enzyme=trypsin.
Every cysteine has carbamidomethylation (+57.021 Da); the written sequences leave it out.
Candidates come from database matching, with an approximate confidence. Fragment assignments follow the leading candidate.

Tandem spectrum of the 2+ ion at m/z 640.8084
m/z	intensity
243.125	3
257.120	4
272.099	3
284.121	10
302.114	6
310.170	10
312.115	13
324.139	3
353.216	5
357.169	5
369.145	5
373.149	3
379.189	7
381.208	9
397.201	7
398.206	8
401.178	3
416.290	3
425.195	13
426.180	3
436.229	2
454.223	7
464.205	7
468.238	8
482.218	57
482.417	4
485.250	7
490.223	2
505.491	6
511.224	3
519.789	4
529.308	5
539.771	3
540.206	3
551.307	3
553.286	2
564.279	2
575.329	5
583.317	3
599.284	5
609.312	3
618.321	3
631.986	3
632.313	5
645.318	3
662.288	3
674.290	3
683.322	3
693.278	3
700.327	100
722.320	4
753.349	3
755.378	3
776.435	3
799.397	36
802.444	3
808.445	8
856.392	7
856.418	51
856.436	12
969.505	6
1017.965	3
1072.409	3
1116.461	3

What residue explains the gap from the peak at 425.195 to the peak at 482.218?
gap=57.023; residue=glycine (G); residue mass=57.021

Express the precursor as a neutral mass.
The value is 1279.602 Da, the product of (m/z − 1.00728) and 2.

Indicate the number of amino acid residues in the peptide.
Length: 12 residues.

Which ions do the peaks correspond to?
700.327  y6
482.218  b5
856.418  y8
799.397  y7
312.115  b3
425.195  b4
310.170  y2
284.121  a3
381.208  y3
468.238  y4
485.250  y9(2+)
397.201  a4
454.223  a5
464.205  b5-H2O
969.505  y9
599.284  y5

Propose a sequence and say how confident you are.
[Gln->pyro-Glu]-QAELGVTMSAYK
Conf.: 0.99
Could also be: -

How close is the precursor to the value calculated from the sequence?
We calculate m/z 640.8132, so the error is -7.5 ppm.